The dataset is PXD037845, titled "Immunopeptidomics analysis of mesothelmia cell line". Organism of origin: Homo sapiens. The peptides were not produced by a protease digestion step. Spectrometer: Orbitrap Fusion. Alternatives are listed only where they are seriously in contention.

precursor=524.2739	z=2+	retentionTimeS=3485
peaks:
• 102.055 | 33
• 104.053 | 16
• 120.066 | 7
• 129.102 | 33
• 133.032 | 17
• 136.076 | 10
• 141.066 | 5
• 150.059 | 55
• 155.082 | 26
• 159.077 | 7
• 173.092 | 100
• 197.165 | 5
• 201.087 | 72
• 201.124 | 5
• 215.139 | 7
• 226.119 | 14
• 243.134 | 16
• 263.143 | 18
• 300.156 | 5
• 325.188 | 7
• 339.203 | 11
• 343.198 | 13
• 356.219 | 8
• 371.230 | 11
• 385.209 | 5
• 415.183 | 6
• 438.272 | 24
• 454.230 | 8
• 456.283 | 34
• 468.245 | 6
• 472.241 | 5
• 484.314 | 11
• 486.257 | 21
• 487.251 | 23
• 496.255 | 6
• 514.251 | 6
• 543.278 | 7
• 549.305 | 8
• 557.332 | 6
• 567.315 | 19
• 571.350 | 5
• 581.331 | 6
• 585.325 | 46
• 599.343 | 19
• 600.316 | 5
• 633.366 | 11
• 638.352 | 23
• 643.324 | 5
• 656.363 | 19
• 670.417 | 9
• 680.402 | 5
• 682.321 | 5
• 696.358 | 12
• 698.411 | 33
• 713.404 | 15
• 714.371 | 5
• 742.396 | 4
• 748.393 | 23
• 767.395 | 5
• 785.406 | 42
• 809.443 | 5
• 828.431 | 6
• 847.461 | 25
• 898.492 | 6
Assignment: AEVDKLELM (prob. 99%)
Theoretical neutral mass: 1046.5318 Da; Precursor error: +1.4 ppm; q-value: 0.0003; Protein: Spindle and kinetochore-associated protein 2 (SKA2, Q8WVK7); Protein positions: 3-11; Species: Homo sapiens; Precursor neutral mass: 1046.533 Da; Order not shown by the fragments: A1-E2
Assigned peaks:
a2: 173.092
b2: 201.087
y1: 150.059
b7: 785.406
internal VDKL: 456.283
imm(E): 102.055
y7: 847.461
y6: 748.393
b6-H2O: 638.352
internal DKLE: 486.257
b6: 656.363
y2: 263.143
imm(M): 104.053
internal LE: 243.134
internal VDK: 343.198
y5: 633.366
internal KLEL: 484.314
internal KLE: 371.230
internal LEL: 356.219
b5: 543.278
internal LE-CO: 215.139
b8: 898.492
b4: 415.183
internal EVDK: 472.241
b7-H2O: 767.395
b3: 300.156